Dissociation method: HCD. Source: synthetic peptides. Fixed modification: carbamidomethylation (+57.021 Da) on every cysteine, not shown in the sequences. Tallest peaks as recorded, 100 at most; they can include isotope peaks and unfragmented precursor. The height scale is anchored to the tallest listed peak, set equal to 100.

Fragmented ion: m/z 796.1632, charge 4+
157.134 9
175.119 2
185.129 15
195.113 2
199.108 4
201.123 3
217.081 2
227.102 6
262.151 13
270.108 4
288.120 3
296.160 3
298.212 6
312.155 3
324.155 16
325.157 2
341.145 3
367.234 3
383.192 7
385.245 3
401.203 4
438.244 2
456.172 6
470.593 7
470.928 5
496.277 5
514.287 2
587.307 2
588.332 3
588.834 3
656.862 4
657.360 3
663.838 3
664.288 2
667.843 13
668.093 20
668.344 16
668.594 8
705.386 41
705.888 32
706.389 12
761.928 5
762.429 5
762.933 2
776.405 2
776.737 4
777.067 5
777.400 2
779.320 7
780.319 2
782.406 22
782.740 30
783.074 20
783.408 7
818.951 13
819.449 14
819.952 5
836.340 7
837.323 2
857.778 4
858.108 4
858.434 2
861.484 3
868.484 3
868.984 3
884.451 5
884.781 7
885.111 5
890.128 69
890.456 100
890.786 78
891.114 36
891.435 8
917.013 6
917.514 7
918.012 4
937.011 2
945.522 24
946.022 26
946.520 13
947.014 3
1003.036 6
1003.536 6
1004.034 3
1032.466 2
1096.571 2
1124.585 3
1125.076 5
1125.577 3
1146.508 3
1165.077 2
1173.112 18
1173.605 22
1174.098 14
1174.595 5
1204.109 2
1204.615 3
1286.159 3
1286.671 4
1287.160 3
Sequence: ALLSEPPEPGGEDGPVNLPHASRPFILESR
Posterior probability: 99%
Molecular formula: C141H221N39O45
Mass error: +1.0 ppm
Bonds covered: 19 of 29
Measured neutral mass: 3180.624 Da
Residues whose order the peaks leave open: A1-L2, P7-E8, G10-E12, A21-R23, P24-E28
Identified fragments: y25^3 13C (890.456); y25^3 13C2 (890.786); y25^3 (890.128); y12^2 (705.386); y25^3 13C3 (891.114); y12^2 13C (705.888); y22^3 13C (782.740); y17^2 13C (946.022); y17^2 (945.522); y22^3 (782.406); y22^2 13C (1173.605); y22^3 13C2 (783.074); y22^2 (1173.112); internal-EPP (324.155); b2 (185.129); y14^2 13C (819.449); y22^2 13C2 (1174.098); y2 (262.151); y14^2 (818.951); y17^2 13C2 (946.520); y12^2 13C2 (706.389); a2 (157.134); y16^2 13C (917.514); y12^3 (470.593); y22^3 13C3 (783.408); internal-EP (227.102); b3 (298.212); y16^2 (917.013); y18^2 13C (1003.536); y18^2 (1003.036); internal-PGGED (456.172); y13^2 (761.928); y22^2 13C3 (1174.595); y13^2 13C (762.429); y12^3 13C (470.928); y14^2 13C2 (819.952); b5-18 (496.277); y24^3 13C (858.108); internal-DGP (270.108); y16^2 13C2 (918.012); y24^2 13C (1286.671); internal-EP-28 (199.108); y24^3 (857.778); y11^2 (656.862); internal-EPGG (341.145); y10^2 (588.332); y21^2 (1124.585); b4-18 (367.234); y10^2 13C (588.834); y17^2 13C3 (947.014); y15^2 (868.484); y18^2 13C2 (1004.034); internal-LS (201.123); y7 (861.484); b4 (385.245); y11^2 13C (657.360); y24^2 (1286.159); y15^2 13C (868.984); y13^2 13C2 (762.933); b5 (514.287); internal-PP (195.113); y17-17^2 (937.011); internal-SE (217.081); internal-EPP 13C (325.157); y11^3 (438.244); y1 (175.119)